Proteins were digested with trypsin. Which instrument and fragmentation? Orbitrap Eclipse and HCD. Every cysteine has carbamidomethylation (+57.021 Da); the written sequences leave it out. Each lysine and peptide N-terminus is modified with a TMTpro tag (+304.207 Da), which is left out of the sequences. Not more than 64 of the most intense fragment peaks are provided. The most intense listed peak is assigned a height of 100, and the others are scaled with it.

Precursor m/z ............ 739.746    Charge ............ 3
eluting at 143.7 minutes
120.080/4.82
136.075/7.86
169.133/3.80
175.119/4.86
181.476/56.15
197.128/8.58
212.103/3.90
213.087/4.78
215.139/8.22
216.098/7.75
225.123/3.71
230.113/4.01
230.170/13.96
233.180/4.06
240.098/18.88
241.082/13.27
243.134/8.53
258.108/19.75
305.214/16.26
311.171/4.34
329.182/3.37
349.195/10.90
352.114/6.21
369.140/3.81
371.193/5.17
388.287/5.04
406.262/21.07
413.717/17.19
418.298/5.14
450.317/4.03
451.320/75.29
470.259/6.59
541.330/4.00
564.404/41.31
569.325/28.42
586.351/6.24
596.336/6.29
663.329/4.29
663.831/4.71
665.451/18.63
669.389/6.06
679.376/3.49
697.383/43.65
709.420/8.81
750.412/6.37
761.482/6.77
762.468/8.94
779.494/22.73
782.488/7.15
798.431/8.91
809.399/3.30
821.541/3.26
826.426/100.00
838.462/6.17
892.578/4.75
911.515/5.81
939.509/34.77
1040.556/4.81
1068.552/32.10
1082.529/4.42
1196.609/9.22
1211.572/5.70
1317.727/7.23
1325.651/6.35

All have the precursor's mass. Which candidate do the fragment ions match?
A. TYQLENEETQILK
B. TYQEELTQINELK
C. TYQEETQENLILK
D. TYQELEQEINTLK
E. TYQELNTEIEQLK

Answer: D, TYQELEQEINTLK. Compare the matched b and y ions: 6 for A, 7 for B, 6 for C, 13 for D and 7 for E.

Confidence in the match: confident
Matched peaks: {"imm(Y)": 136.075, "TL-18 internal": 197.128, "TL internal": 215.139, "NT internal": 216.098, "EL-18 internal": 225.123, "QE-28 internal": 230.113, "QE-18 internal": 240.098, "EL internal": 243.134, "QE internal": 258.108, "cleaved tag": 305.214, "INT-18 internal": 311.171, "INT internal": 329.182, "QEL internal": 371.193, "b1": 406.262, "y1": 451.320, "a2": 541.330, "y2": 564.404, "b2": 569.325, "y3": 665.451, "a3": 669.389, "b3-18": 679.376, "b3": 697.383, "y4-18": 761.482, "y4-17": 762.468, "y4": 779.494, "a4": 798.431, "b4-17": 809.399, "b4": 826.426, "y5": 892.578, "a5": 911.515, "b5": 939.509, "a6": 1040.556, "b6": 1068.552, "b7": 1196.609, "b8": 1325.651}